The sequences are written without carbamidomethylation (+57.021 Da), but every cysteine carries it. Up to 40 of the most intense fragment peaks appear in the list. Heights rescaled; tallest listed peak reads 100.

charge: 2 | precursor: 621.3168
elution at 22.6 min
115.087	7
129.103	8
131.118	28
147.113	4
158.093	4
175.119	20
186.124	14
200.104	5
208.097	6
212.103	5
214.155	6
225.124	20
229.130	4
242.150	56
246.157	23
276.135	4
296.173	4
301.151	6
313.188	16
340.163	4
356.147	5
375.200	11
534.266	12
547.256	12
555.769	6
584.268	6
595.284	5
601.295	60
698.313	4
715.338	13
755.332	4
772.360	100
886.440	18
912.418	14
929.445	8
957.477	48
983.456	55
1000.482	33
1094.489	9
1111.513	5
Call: IQAR(cit)GNPEEAR
Match confidence: 99%
Mods: citrullination on R4 | Elemental formula: C50H84N18O19 | Monoisotopic mass: 1240.6160 Da | Precursor error: +2.4 ppm
Peaks accounted for: 772.360 = y7+; 601.295 = y5+; 242.150 = b2+; 983.456 = y9-NH3+; 1000.482 = y9+; 246.157 = y2+; 225.124 = b2-NH3+; 175.119 = y1+; 313.188 = b3+; 912.418 = y8-NH3+; 715.338 = y6+; 534.266 = b10++; 375.200 = y3+; 929.445 = y8+; 555.769 = y10-H2O++; 584.268 = y5-NH3+; 301.151 = y5++; 214.155 = a2+; 1111.513 = y10-NH3+; 200.104 = internal QA; 356.147 = internal PEE; 212.103 = internal NP; 698.313 = y6-NH3+; 755.332 = y7-NH3+; 229.130 = y2-NH3+; 158.093 = y1-NH3+

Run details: Taxon: Homo sapiens. Sample details: clinical group: histologically normal; time: adult; material: spinal cord; extract: SDS-PAGE gel protein fractionation; method: gel fractionation, LTQ Orbitrap Elite; fraction: 17. Cleavage enzyme: trypsin. MS/MS fragmentation: HCD.